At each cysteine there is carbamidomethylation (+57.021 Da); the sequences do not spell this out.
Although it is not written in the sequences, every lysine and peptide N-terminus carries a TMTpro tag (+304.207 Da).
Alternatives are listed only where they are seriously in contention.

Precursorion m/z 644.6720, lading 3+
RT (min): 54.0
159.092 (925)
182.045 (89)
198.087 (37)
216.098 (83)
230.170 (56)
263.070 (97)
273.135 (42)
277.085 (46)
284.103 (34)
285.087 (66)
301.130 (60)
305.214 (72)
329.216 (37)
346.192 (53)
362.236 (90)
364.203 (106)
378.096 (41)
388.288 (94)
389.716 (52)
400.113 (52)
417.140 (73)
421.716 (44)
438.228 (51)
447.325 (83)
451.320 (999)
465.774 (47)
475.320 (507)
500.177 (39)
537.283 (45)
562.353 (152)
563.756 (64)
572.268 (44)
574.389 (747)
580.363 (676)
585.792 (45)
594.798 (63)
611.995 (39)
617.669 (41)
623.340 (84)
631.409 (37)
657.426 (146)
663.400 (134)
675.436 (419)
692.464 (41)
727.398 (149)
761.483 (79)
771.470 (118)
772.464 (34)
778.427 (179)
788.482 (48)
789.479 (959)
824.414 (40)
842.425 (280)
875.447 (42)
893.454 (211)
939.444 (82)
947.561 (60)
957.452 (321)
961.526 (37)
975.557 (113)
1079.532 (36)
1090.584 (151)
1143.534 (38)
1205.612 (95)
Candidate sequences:
1) GIVTNWDDM[Oxidation]EK: 0.99
Error: -0.7 ppm
Share of listed intensity explained: 89%
Bonds covered: 10 of 10
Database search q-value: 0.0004
Cleavage: one end was not made by the enzyme
Residues whose order the peaks leave open: none
Ions assigned: 159.092 is imm(W), 198.087 is TN-H2O internal, 216.098 is TN internal, 263.070 is DM[Oxidation] internal, 273.135 is NW-CO internal, 277.085 is M[Oxidation]E internal, 301.130 is NW internal, 305.214 is whole tag, 362.236 is b1, 364.203 is y3²⁺, 378.096 is DDM[Oxidation] internal, 389.716 is y4-CH4SO²⁺, 417.140 is WDD internal, 421.716 is y4²⁺, 447.325 is a2, 451.320 is y1, 475.320 is b2, 562.353 is y2-H2O, 563.756 is y6-NH3²⁺, 572.268 is y6²⁺, 574.389 is b3, 580.363 is y2, 623.340 is parent-CH4SO³⁺, 657.426 is b4-H2O, 663.400 is y3-CH4SO, 675.436 is b4, 727.398 is y3, 761.483 is a5, 771.470 is b5-H2O, 778.427 is y4-CH4SO, 789.479 is b5, 824.414 is y4-H2O, 842.425 is y4, 893.454 is y5-CH4SO, 939.444 is y5-H2O, 947.561 is a6, 957.452 is y5, 975.557 is b6, 1079.532 is y6-CH4SO, 1090.584 is b7, 1143.534 is y6, 1205.612 is b8

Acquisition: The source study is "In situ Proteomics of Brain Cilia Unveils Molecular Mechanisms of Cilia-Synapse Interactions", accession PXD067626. The specimen is from Mus musculus. Experimental condition: extract: streptavidin-enriched biotinylated proteins. For digestion, trypsin was used. These are HCD spectra.